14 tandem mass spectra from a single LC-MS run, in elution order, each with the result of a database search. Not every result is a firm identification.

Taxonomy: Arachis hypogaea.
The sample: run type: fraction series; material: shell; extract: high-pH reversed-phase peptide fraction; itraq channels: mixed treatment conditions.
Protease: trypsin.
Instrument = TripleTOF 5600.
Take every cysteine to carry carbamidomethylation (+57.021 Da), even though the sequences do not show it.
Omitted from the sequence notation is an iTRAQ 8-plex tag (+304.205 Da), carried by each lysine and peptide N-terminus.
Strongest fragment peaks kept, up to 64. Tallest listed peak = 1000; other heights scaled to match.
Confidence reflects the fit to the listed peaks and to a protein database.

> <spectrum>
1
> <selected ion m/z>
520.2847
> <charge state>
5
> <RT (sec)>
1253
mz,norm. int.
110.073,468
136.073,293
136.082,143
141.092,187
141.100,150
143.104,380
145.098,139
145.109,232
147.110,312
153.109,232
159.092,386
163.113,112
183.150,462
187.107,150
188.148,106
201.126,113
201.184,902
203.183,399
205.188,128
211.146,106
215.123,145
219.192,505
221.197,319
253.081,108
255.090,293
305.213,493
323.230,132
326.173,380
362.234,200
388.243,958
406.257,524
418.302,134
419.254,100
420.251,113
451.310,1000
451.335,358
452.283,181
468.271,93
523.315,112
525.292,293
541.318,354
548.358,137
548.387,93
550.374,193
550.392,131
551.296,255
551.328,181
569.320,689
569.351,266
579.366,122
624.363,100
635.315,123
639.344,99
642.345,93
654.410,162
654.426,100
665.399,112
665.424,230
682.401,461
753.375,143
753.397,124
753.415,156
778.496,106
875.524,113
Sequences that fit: unidentified

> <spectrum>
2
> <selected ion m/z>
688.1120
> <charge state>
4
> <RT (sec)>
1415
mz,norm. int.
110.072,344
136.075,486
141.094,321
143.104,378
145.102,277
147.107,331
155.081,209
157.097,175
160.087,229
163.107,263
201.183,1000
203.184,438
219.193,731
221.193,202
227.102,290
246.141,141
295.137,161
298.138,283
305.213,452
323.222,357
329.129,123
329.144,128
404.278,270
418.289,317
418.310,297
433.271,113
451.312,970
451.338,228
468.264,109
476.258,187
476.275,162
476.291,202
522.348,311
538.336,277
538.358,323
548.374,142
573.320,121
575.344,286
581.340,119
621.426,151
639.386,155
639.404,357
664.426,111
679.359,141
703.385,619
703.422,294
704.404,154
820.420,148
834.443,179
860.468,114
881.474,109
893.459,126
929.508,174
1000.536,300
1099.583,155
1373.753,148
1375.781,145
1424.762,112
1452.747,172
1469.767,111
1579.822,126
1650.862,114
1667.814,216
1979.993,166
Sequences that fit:
  IFDTTLRDGEQSPGASMTSK (prob. 60%)
Labelled peaks: 451.312 is y_1 | 538.358 is y_2 | 639.404 is y_3 | 418.289 is b_1 | 1452.747 is b_10 | 834.443 is b_12 2+ | 1979.993 is b_16 | 1424.762 is a_10 | 305.213 is whole tag

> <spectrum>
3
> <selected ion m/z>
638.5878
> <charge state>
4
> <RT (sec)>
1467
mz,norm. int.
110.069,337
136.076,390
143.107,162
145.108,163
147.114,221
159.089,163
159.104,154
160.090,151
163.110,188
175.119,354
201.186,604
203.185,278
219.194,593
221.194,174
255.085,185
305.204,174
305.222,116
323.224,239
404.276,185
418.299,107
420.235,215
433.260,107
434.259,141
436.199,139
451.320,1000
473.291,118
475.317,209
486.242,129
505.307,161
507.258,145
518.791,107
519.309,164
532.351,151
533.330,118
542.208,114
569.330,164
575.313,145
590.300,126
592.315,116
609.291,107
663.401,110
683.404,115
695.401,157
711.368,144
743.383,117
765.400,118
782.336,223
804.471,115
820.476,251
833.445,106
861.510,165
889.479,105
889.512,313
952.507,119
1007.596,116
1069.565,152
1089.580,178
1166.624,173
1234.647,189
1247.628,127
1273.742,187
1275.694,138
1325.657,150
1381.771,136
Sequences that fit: none found

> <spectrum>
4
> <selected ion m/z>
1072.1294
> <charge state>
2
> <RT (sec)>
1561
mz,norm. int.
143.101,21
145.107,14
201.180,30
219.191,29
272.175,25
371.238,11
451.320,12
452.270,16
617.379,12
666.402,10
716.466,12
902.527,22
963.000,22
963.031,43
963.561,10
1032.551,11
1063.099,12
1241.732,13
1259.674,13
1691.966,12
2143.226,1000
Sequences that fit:
  FKVEEGEVFVVPR (prob. 90%)
Error: +6.7 ppm
Bond coverage: 6 of 12
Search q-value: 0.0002
Labelled peaks: 272.175 is y_2 | 371.238 is y_3 | 617.379 is y_5 | 902.527 is y_8 | 1259.674 is y_11 | 1691.966 is y_12 | 1241.732 is b_5 | 1063.099 is precursor-H2O 2+

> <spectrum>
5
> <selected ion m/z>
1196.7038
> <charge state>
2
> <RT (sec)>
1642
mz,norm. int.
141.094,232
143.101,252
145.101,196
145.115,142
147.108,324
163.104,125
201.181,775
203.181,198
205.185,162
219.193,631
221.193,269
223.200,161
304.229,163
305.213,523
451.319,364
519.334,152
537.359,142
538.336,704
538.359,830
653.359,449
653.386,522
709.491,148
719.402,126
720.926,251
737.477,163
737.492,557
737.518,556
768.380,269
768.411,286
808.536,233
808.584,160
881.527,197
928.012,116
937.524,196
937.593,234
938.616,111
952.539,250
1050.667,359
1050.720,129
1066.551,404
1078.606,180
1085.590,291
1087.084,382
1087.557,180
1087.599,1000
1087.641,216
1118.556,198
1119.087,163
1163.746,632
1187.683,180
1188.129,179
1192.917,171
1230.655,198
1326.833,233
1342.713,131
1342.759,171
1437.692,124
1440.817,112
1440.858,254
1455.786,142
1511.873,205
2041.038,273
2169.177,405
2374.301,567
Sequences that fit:
  KAEILYNAIDDSK (prob. 99%)
Error: +6.4 ppm
Bond coverage: 11 of 12
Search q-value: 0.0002
Protein's organism: Arachis hypogaea
Labelled peaks: 451.319 is y_1 | 538.359 is y_2 | 653.386 is y_3 | 768.411 is y_4 | 952.539 is y_6 | 1066.551 is y_7 | 1342.713 is y_9 | 1455.786 is y_10 | 737.518 is b_1 | 808.536 is b_2 | 937.593 is b_3 | 1050.667 is b_4 | 1163.746 is b_5 | 1326.833 is b_6 | 1440.858 is b_7 | 720.926 is b_7 2+ | 928.012 is b_11 2+ | 719.402 is y_10-H2O 2+ | 1187.683 is precursor-H2O 2+ | 305.213 is whole tag

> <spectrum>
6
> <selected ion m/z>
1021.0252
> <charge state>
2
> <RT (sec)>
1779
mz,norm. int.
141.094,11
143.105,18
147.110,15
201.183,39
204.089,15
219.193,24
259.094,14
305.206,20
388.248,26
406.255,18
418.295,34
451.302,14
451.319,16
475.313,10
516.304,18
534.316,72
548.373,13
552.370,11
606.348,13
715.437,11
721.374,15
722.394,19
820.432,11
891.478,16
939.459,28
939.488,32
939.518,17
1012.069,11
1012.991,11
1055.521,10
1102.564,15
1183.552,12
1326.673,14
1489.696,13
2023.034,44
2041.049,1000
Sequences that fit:
  TQPNIEDMGALYSAAR (prob. 90%)
Error: +5.2 ppm
Bond coverage: 4 of 15
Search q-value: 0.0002
Labelled peaks: 939.459 is y_9 | 1183.552 is y_11 | 406.255 is b_1 | 534.316 is b_2 | 1102.564 is b_7 | 1489.696 is y_14-H2O | 516.304 is b_2-H2O

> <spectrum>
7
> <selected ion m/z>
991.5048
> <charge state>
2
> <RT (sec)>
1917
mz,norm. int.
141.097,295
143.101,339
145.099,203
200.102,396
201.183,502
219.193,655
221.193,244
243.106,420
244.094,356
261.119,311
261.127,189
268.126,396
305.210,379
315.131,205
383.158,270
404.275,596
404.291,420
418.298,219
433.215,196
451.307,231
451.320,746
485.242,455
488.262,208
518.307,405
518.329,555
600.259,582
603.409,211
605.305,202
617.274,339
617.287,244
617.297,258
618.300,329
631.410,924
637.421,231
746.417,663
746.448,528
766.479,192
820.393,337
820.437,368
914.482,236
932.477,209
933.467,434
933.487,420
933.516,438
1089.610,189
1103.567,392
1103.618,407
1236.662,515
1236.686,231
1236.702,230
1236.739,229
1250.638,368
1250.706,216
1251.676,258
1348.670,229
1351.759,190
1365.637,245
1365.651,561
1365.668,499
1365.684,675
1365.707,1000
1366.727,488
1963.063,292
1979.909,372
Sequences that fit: not identified

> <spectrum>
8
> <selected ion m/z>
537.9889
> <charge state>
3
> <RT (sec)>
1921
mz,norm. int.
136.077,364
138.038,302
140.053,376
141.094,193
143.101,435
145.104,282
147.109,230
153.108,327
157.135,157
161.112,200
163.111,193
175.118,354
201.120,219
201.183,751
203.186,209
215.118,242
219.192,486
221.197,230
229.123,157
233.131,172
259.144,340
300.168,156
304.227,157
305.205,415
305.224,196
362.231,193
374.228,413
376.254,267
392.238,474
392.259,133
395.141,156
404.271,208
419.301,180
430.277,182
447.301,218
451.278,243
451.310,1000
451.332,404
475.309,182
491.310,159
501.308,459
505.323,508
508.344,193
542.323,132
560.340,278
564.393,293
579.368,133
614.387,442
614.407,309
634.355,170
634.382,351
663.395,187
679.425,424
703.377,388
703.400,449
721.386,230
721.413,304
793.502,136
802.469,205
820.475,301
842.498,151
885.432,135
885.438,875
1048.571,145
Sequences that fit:
  SIESVLDLK (prob. 99%)
Error: -15.8 ppm
Bond coverage: 8 of 8
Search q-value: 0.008
Protein's organism: Arachis hypogaea
Labelled peaks: 451.310 is y_1 | 564.393 is y_2 | 679.425 is y_3 | 392.238 is b_1 | 505.323 is b_2 | 634.382 is b_3 | 721.413 is b_4 | 820.475 is b_5 | 1048.571 is b_7 | 703.400 is b_4-H2O | 802.469 is b_5-H2O

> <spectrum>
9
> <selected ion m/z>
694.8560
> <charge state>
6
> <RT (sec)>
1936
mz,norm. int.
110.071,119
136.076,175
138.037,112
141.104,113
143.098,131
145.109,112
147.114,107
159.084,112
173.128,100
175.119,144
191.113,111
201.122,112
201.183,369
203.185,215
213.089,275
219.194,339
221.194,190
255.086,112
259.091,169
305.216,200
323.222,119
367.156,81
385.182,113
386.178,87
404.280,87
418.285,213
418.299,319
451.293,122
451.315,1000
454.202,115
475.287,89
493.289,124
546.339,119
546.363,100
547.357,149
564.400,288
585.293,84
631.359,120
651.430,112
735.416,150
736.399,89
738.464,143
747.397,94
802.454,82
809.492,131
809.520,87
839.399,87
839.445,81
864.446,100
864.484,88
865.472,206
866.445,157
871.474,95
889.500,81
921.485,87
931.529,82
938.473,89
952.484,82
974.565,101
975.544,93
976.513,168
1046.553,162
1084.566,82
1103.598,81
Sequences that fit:
  LQQQEDPLSHEHETTTSLGSFTPDATSIASSIK (prob. 90%)
Error: -4.7 ppm
Bond coverage: 10 of 32
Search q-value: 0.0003
Protein's organism: Arachis hypogaea
Labelled peaks: 451.315 is y_1 | 564.400 is y_2 | 651.430 is y_3 | 738.464 is y_4 | 809.492 is y_5 | 418.299 is b_1 | 546.363 is b_2 | 931.529 is b_5 | 1046.553 is b_6 | 938.473 is b_13 2+ | 385.182 is internal-QQQ | 585.293 is internal-PDATSI | 110.071 is imm(H) | 305.216 is whole tag

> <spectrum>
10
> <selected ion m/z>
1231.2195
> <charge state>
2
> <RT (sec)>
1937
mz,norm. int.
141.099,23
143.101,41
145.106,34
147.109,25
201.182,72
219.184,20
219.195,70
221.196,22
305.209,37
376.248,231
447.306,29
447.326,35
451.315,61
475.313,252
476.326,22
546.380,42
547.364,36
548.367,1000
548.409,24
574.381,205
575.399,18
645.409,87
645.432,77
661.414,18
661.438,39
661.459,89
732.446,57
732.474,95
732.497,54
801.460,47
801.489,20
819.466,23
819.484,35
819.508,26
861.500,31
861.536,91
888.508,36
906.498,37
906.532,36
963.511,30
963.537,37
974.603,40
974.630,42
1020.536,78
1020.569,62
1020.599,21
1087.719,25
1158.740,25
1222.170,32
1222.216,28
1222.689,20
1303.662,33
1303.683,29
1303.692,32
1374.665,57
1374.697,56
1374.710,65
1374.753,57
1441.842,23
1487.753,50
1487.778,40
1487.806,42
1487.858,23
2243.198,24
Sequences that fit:
  AVVASSSGGPDAALIEALPK (prob. 99%)
Error: +7.9 ppm
Bond coverage: 17 of 19
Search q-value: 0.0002
Labelled peaks: 451.315 is y_1 | 548.367 is y_2 | 661.459 is y_3 | 732.497 is y_4 | 861.536 is y_5 | 974.630 is y_6 | 1087.719 is y_7 | 1158.740 is y_8 | 1441.842 is y_11 | 376.248 is b_1 | 475.313 is b_2 | 574.381 is b_3 | 645.432 is b_4 | 732.446 is b_5 | 819.484 is b_6 | 906.532 is b_7 | 963.537 is b_8 | 1020.569 is b_9 | 1303.683 is b_12 | 1374.710 is b_13 | 1487.806 is b_14 | 801.489 is b_6-H2O | 888.508 is b_7-H2O | 447.326 is a_2 | 1222.216 is precursor-H2O 2+ | 1222.689 is precursor-NH3 2+

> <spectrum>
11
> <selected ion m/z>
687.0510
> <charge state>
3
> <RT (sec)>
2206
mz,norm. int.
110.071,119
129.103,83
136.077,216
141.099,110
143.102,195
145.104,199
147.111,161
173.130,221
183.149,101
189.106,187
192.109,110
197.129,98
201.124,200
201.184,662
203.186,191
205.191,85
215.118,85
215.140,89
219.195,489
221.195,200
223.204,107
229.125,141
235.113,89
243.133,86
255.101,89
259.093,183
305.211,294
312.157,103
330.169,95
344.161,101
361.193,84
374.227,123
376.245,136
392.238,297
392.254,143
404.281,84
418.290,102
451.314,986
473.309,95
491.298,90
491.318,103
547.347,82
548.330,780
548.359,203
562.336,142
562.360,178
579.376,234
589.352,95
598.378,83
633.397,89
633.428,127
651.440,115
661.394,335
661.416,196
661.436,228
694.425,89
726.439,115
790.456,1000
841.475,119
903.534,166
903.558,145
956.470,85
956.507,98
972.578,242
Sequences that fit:
  SVGIELSLDDFQK (prob. 99%)
Error: -7.1 ppm
Bond coverage: 11 of 12
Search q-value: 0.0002
Labelled peaks: 451.314 is y_1 | 579.376 is y_2 | 726.439 is y_3 | 841.475 is y_4 | 956.507 is y_5 | 392.238 is b_1 | 491.318 is b_2 | 548.330 is b_3 | 661.416 is b_4 | 790.456 is b_5 | 903.534 is b_6 | 562.360 is y_2-NH3 | 473.309 is b_2-H2O | 972.578 is b_7-H2O | 305.211 is whole tag

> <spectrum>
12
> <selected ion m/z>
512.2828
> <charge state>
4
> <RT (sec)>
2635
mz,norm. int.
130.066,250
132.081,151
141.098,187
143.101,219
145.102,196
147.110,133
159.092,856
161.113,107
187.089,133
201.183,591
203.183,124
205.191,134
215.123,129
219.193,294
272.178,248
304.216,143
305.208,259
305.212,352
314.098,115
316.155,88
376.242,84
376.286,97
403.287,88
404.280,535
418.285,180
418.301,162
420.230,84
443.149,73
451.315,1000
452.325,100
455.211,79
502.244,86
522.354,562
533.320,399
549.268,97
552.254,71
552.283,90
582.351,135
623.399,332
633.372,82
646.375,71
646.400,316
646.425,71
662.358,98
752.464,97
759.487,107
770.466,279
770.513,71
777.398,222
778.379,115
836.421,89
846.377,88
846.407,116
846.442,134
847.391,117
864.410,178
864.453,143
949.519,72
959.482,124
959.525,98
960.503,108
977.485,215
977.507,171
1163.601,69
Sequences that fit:
  VEEDSIWLFTAK (prob. 99%)
Error: -13.4 ppm
Bond coverage: 11 of 11
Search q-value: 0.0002
Labelled peaks: 451.315 is y_1 | 522.354 is y_2 | 623.399 is y_3 | 770.466 is y_4 | 404.280 is b_1 | 533.320 is b_2 | 662.358 is b_3 | 777.398 is b_4 | 864.410 is b_5 | 977.507 is b_6 | 1163.601 is b_7 | 752.464 is y_4-H2O | 846.407 is b_5-H2O | 959.482 is b_6-H2O | 376.286 is a_1 | 836.421 is a_5 | 159.092 is imm(W) | 305.212 is whole tag

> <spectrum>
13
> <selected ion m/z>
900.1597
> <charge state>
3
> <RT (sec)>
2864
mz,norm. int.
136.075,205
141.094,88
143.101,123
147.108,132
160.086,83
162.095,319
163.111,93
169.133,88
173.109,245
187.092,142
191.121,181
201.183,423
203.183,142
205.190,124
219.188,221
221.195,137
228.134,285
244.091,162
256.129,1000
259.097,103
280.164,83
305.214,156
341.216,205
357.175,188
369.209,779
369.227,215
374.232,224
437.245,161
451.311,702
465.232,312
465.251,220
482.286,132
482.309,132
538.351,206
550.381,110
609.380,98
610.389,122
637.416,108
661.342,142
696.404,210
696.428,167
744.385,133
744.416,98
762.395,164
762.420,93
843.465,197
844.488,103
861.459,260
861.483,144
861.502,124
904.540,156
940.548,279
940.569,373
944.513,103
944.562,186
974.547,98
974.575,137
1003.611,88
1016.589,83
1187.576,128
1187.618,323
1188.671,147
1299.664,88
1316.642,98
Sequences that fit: no peptide assigned

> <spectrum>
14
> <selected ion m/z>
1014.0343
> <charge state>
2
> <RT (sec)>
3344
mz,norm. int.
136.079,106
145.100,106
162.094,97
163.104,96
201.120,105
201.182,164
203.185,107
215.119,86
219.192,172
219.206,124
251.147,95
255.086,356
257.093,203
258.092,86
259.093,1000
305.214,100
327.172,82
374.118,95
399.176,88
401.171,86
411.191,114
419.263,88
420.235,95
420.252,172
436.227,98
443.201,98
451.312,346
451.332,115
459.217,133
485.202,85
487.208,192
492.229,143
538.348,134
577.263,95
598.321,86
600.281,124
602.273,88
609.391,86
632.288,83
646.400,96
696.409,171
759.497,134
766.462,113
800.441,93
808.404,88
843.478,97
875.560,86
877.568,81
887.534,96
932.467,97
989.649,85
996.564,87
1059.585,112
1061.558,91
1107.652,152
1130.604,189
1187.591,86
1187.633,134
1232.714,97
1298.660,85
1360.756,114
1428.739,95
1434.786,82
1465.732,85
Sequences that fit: not identified